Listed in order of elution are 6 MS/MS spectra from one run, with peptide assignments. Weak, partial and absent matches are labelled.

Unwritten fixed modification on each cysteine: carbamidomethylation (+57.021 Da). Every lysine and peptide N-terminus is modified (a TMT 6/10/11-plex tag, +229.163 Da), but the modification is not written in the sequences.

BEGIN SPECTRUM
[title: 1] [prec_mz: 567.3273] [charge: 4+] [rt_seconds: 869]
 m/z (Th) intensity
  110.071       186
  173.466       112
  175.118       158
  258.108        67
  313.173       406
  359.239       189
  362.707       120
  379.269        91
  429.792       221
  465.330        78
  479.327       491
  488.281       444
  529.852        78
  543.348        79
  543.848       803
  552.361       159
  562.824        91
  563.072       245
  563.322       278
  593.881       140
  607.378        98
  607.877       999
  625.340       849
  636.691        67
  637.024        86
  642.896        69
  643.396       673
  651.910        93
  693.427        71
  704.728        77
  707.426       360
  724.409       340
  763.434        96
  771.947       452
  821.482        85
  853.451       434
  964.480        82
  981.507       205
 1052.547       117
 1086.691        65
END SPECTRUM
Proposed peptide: KVATVEQAQEVHEAIR
ID confidence: 0.99
Fragment annotation: 175.118 y1 +R | 359.239 y3 +AI | 488.281 y4 +E | 625.340 y5 +H | 313.173 y5^2 | 724.409 y6 +V | 362.707 y6^2 | 853.451 y7 +E | 981.507 y8 +Q | 1052.547 y9 +A | 379.269 b3^2 +KVA | 429.792 b4^2 +T | 479.327 b5^2 +V | 1086.691 b6 +E | 543.848 b6^2 | 607.877 b7^2 +Q | 643.396 b8^2 +A | 707.426 b9^2 +Q | 771.947 b10^2 +E | 821.482 b11^2 +V | 636.691 b13^3 +HE | 964.480 y8-NH3 | 763.434 b10-NH3^2 | 562.824 parent-H2O^4 | 563.072 parent-NH3^4 | 258.108 internal EQ | 110.071 imm H | 563.322 parent-NH3^4 13C | 637.024 b13^3 13C

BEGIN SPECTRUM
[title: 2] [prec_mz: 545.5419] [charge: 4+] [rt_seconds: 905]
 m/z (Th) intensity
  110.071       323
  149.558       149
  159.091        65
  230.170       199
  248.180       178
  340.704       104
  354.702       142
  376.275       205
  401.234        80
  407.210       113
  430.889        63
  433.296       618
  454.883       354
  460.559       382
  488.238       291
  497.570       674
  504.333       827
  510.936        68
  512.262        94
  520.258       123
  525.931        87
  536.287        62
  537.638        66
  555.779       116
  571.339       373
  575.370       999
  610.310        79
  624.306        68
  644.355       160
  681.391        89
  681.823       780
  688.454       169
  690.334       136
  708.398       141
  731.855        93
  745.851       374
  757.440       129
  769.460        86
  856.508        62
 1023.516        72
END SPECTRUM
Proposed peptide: GNLGHWESHDQIAAGK as its M+1 isotope
ID confidence: 0.99
Fragment annotation: 376.275 y1 +K | 433.296 y2 +G | 504.333 y3 +A | 575.370 y4 +A | 688.454 y5 +I | 401.234 b2 +GN | 571.339 b4 +LG | 708.398 b5 +H | 354.702 b5^2 | 1023.516 b7 +WE | 512.262 b7^2 | 555.779 b8^2 +S | 624.306 b9^2 +H | 681.823 b10^2 +D | 454.883 b10^3 | 745.851 b11^2 +Q | 497.570 b11^3 | 110.071 imm H | 159.091 imm W | 230.170 tag ion

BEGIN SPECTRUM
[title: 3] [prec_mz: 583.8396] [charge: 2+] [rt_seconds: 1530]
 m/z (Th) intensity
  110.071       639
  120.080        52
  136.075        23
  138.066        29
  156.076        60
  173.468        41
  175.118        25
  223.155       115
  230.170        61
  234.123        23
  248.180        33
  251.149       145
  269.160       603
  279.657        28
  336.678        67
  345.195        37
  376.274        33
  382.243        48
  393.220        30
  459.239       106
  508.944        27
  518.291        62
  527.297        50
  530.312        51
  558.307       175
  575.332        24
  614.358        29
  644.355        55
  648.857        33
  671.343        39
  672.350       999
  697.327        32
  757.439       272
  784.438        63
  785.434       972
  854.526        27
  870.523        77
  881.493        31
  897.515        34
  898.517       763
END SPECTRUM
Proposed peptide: N(+0.98)NVNILHI
ID confidence: 0.80
Close rivals: NN(+0.98)VNILHI (confidence 0.20)
The peaks do not settle the modification site.
Fragment annotation for the leading candidate: 269.160 y2 +HI | 382.243 y3 +L | 345.195 b1 +N(+0.98) | 459.239 b2 +N | 558.307 b3 +V | 672.350 b4 +N | 785.434 b5 +I | 898.517 b6 +L | 518.291 b7^2 +H | 251.149 y2-H2O | 881.493 b6-NH3 | 530.312 a3 | 644.355 a4 | 757.439 a5 | 870.523 a6 | 110.071 imm H | 230.170 tag ion

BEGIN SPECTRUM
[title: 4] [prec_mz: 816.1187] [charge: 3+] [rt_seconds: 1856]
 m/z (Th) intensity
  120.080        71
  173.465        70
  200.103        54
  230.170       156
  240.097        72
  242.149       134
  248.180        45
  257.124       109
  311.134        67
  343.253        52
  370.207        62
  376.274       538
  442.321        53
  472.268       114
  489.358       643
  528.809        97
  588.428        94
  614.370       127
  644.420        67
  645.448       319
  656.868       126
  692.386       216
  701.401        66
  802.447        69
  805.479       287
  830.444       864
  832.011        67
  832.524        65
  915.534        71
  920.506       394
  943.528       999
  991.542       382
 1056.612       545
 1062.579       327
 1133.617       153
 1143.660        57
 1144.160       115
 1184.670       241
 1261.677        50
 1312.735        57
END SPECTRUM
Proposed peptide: LVGDSEILQQAAADCGVIK as its M+1 isotope
ID confidence: 0.99
Fragment annotation: 376.274 y1 +K | 489.358 y2 +I | 588.428 y3 +V | 645.448 y4 +G | 805.479 y5 +C | 920.506 y6 +D | 991.542 y7 +A | 1062.579 y8 +A | 1133.617 y9 +A | 1261.677 y10 +Q | 343.253 b1 +L | 442.321 b2 +V | 614.370 b4 +GD | 701.401 b5 +S | 830.444 b6 +E | 943.528 b7 +I | 1056.612 b8 +L | 1184.670 b9 +Q | 1312.735 b10 +Q | 802.447 a6 | 915.534 a7 | 200.103 internal QA | 242.149 internal LQ | 257.124 internal QQ | 370.207 internal LQQ | 230.170 tag ion

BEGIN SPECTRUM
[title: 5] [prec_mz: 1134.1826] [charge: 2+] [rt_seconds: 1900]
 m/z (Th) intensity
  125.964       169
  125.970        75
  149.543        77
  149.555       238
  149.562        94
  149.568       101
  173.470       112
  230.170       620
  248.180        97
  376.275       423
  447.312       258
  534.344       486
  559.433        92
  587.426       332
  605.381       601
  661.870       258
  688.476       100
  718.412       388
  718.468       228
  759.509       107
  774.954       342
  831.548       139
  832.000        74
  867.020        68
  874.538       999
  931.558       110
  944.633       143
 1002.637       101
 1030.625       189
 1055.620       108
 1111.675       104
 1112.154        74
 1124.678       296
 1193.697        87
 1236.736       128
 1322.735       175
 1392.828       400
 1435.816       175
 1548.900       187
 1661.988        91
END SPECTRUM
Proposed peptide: KTADGVYELLIASAK as its M+1 isotope
ID confidence: 0.99
Fragment annotation: 376.275 y1 +K | 447.312 y2 +A | 534.344 y3 +S | 605.381 y4 +A | 718.468 y5 +I | 831.548 y6 +L | 944.633 y7 +L | 1236.736 y9 +YE | 1392.828 y11 +GV | 587.426 b1 +K | 688.476 b2 +T | 759.509 b3 +A | 874.538 b4 +D | 931.558 b5 +G | 1030.625 b6 +V | 1193.697 b7 +Y | 1322.735 b8 +E | 661.870 b8^2 | 1435.816 b9 +L | 718.412 b9^2 | 1548.900 b10 +L | 774.954 b10^2 | 1661.988 b11 +I | 867.020 b12^2 +A | 559.433 a1 | 1002.637 a6 | 1124.678 parent-H2O^2 | 230.170 tag ion

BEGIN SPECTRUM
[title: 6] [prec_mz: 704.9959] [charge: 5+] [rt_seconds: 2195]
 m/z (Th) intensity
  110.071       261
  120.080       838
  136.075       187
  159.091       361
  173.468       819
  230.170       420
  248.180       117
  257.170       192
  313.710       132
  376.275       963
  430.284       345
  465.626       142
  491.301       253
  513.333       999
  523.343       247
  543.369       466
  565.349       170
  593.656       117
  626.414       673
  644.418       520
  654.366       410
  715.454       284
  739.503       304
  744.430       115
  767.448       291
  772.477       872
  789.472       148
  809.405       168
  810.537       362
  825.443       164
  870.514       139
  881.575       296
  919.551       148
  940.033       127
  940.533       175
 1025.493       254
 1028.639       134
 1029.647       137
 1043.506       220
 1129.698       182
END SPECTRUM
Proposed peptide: SILTAGFNCVLHVHAAIEEVTFAALLHK as its M+1 isotope
ID confidence: 0.95
Fragment annotation: 376.275 y1 +K | 513.333 y2 +H | 257.170 y2^2 | 626.414 y3 +L | 313.710 y3^2 | 739.503 y4 +L | 810.537 y5 +A | 881.575 y6 +A | 1028.639 y7 +F | 1129.698 y8 +T | 565.349 y8^2 | 940.033 y15^2 | 430.284 b2 +SI | 543.369 b3 +L | 644.418 b4 +T | 715.454 b5 +A | 772.477 b6 +G | 919.551 b7 +F | 593.656 b14^3 | 110.071 imm H | 120.080 imm F | 230.170 tag ion | 940.533 y15^2 13C | 1029.647 y7 13C

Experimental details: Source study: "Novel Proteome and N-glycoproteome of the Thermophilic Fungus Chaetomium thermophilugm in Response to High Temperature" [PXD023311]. organism=Thermochaetoides thermophila. Sample details: strain: CGMCC 3.17990; material: mycelium; medium: CCM medium; time: 3 days growth; temperature: 30, 50 and 55 °C mixed in one TMT set; fraction: 17. The protease here was trypsin. For these measurements the instrument was Q Exactive Plus and fragmentation was done by HCD.